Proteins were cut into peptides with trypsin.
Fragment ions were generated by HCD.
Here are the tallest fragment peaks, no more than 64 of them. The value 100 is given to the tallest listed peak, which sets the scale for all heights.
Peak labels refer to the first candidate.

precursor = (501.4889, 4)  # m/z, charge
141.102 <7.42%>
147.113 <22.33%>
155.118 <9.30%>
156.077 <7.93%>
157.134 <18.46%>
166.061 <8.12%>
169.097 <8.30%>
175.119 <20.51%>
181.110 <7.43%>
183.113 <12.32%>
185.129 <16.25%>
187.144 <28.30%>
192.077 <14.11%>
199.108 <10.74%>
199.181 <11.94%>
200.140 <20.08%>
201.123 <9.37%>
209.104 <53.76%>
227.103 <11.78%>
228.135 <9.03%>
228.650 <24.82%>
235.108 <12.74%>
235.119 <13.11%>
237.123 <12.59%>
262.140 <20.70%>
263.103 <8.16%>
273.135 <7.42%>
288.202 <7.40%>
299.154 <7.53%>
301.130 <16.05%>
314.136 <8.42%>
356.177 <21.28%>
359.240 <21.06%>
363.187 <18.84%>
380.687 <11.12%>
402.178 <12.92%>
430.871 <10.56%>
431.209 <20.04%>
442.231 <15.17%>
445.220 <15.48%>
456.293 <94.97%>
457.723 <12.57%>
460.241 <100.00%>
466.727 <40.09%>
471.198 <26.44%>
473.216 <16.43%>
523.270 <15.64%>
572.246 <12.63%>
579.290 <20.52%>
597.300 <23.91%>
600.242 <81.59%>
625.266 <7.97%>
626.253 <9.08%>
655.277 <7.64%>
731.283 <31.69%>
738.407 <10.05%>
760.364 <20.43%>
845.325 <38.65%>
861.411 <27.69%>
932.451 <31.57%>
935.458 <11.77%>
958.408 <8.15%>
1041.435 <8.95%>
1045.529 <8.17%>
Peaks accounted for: y1 +K (147.113), y2 +D (262.140), y3 +T (363.187), y4 +P (460.241), y5 +H (597.300), y5++ (299.154), y6 +Y (760.364), y6++ (380.687), y7 +T (861.411), y7++ (431.209), y8 +A (932.451), y8++ (466.727), y9 +L (1045.529), y9++ (523.270), b2 +AH (209.104), b4 +FD (471.198), b5 +E (600.242), b6 +M (731.283), b7 +N (845.325), b8 +I (958.408), y4-H2O (442.231), y5-H2O (579.290), y8-H2O++ (457.723), a2 (181.110), a5 (572.246), int LA-CO (157.134), int LA (185.129), int PT (199.108), int NI-CO (200.140), int NI (228.135), int FD-CO (235.108), int HP (235.119), int FD (263.103), int YH-CO (273.135), int YH (301.130), int PTD (314.136), int TYH (402.178), int ATYH (473.216)
Candidate peptides:
- AHFDEMNILATYHPTDK | almost certain, 99%
Formula: C89H131N23O28S
Monoisotopic mass: 2001.9255 Da
Precursor neutral mass: 2001.926 Da
Order taken from the database: A1-H2, F3-D4